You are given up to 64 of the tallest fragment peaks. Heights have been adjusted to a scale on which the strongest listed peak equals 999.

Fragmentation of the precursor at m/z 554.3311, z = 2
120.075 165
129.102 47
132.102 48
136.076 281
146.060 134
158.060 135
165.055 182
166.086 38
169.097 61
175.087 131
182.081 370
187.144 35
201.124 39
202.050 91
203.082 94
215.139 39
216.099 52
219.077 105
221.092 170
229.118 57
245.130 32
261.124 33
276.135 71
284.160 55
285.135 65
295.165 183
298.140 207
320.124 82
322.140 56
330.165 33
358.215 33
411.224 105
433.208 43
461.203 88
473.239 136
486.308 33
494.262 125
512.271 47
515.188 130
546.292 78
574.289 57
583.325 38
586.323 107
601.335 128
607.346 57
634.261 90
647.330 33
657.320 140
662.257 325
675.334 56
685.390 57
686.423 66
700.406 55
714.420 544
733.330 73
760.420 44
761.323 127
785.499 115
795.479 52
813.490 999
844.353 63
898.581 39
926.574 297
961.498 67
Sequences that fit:
  KPFLDIVLY: confident
Chemical formula: C56H86N10O13
Calculated mass: 1106.6376 Da
Error: +9.1 ppm
Explained intensity: 45%
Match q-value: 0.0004
Organism: Homo sapiens
Observed mass: 1106.648 Da
Fragment matches: 136.076: Imm-Y, 182.081: y1+, 295.165: y2+, 358.215: int PFL, 473.239: int PFLD, 486.308: b4+, 583.325: b5-H2O+, 586.323: int PFLDI, 601.335: b5+, 685.390: int PFLDIV, 686.423: a6+, 714.420: b6+, 795.479: b7-H2O+, 813.490: b7+, 898.581: a8+, 926.574: b8+

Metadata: The sample was taken from Homo sapiens. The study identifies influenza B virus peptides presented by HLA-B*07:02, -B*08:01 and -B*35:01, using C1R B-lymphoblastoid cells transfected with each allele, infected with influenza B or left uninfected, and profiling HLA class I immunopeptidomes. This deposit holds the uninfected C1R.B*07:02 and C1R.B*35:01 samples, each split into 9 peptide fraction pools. Sample conditions: strain: C1R.B*35:01; material: B-lymphoblastoid cells; genotype: transfected with HLA-B*35:01; treatment: uninfected; extract: HLA class I peptides immunopurified with W6/32 antibody; fraction: pool 6. A protease was not used on the sample before the peptides were measured. Instrument = Q Exactive.